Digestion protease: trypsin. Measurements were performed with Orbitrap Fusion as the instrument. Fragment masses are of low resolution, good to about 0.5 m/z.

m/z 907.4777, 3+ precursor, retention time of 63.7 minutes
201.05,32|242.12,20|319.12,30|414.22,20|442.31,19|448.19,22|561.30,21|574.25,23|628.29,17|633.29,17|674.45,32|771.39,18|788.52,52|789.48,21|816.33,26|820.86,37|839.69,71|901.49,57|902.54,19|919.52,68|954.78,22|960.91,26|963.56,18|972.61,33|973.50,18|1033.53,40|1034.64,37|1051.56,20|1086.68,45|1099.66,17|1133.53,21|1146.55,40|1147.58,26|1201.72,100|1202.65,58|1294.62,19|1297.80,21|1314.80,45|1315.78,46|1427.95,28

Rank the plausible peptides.
1. AELQADYQNLFLIDNALNILETAK [firm]

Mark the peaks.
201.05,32 b2|242.12,20 unassigned|319.12,30 y3|414.22,20 a4|442.31,19 b4|448.19,22 y4|561.30,21 y5|574.25,23 unassigned|628.29,17 b6|633.29,17 unassigned|674.45,32 y6|771.39,18 y7-NH3|788.52,52 y7|789.48,21 y7 M+1|816.33,26 unassigned|820.86,37 unassigned|839.69,71 unassigned|901.49,57 unassigned|902.54,19 unassigned|919.52,68 b8|954.78,22 unassigned|960.91,26 unassigned|963.56,18 unassigned|972.61,33 y9|973.50,18 y9 M+1|1033.53,40 b9|1034.64,37 unassigned|1051.56,20 unassigned|1086.68,45 y10|1099.66,17 unassigned|1133.53,21 unassigned|1146.55,40 b10|1147.58,26 b10 M+1|1201.72,100 y11|1202.65,58 y11 M+1|1294.62,19 unassigned|1297.80,21 y12-NH3|1314.80,45 y12|1315.78,46 y12 M+1|1427.95,28 y13

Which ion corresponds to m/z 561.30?
The peak at m/z 561.30 is the ion y5, which here means the last 5 residues (LETAK), charge 1+.

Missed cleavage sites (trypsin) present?
Missed sites: 0.

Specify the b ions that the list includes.
b2, b4, b6, b8, b9 and b10.